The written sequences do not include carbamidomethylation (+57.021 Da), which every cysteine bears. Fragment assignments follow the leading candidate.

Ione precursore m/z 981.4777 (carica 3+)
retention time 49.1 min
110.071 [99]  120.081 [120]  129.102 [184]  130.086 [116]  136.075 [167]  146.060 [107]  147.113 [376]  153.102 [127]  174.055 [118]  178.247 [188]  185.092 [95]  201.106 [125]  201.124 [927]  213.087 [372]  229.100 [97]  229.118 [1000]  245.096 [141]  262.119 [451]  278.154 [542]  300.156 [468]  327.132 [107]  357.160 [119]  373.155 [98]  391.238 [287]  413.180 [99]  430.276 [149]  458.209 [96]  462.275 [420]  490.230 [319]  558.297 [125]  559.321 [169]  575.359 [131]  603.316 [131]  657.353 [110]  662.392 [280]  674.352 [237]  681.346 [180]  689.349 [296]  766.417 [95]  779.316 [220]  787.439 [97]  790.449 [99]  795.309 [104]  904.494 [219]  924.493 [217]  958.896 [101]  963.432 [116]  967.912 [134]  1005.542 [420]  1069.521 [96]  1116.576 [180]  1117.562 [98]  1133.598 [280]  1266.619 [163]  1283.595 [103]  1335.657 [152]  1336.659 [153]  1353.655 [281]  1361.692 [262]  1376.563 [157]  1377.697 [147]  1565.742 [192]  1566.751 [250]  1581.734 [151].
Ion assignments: 147.113 (y1), 278.154 (y2), 391.238 (y3), 462.275 (y4), 575.359 (y5), 662.392 (y6), 790.449 (y7), 904.494 (y8), 1005.542 (y9), 1133.598 (y10), 1377.697 (y12), 689.349 (y12^2+), 229.118 (b2), 300.156 (b3), 490.230 (b4), 603.316 (b5), 674.352 (b6), 787.439 (b7), 924.493 (b8), 1353.655 (b13), 1565.742 (b15), 129.102 (y1-H2O), 130.086 (y1-NH3), 1116.576 (y10-NH3), 558.297 (y10-H2O^2+), 657.353 (y12-CH4SO^2+), 1335.657 (b13-H2O), 201.124 (a2), 185.092 (SP internal), 201.106 (PM-CO internal), 213.087 (PD internal), 229.100 (PM internal), 245.096 (PM[Oxidation] internal), 262.119 (AW[Trp->Kynurenin] internal), 373.155 (PM[Oxidation]Q internal), 110.071 (imm. H), 1336.659 (b13-H2O 13C), 1566.751 (b15 13C)
Call: DLAW[Trp->Kynurenin]IALHGPMGSPDPM[Oxidation]QTNQSIAIMK (moderate)

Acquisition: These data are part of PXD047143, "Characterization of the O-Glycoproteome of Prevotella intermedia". Organism of origin: Prevotella intermedia ATCC 25611 = DSM 20706. The sample: strain: ATCC 25611. Proteins were proteolysed with trypsin. Instrument: Orbitrap Fusion Lumos.